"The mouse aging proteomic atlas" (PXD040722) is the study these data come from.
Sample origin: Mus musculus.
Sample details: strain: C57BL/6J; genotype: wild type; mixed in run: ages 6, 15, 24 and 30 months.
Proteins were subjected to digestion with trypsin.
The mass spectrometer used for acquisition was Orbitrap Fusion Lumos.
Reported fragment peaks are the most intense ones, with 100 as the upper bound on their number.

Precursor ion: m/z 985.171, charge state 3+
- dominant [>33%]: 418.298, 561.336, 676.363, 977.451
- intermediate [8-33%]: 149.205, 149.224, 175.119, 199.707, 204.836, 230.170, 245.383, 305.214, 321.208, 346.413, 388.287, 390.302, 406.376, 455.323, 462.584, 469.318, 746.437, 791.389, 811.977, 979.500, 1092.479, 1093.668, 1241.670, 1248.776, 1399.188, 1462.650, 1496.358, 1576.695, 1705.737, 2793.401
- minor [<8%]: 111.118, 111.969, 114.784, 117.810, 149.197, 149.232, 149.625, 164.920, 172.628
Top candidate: [+304.2071]-LSK[+304.2071]PVDENNQQDGEDDSLVSR
Est. probability: 99%
PTMs: a TMTpro tag on the N-terminus and a TMTpro tag on K3
Molecular formula: C110[13C]14H203N31[15N]4O47
Matched intensity: 66%
Bond coverage: 11 of 20
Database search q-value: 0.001
Source protein: Nuclear pore complex protein Nup98-Nup96 (Nup98, Q6PFD9)
Protein positions: 637-657
Protein's organism: Mus musculus
Neutral mass: 2952.491 Da
Cleavage: one end was not made by the enzyme
Residues the ladder does not order: S2-K3, P4-D6, N9-Q11, G13-E14, S17-S20
Peak labels: y1 at 175.119 | cleaved tag at 305.214 | a1 at 390.302 | b1 at 418.298 | b3++ at 469.318 | y5 at 561.336 | y6 at 676.363 | b8++ at 746.437 | y7 at 791.389 | y9 at 977.451 | p-NH3+++ at 979.500 | y10 at 1092.479 | b6 at 1248.776 | y13 at 1462.650 | y14 at 1576.695 | y15 at 1705.737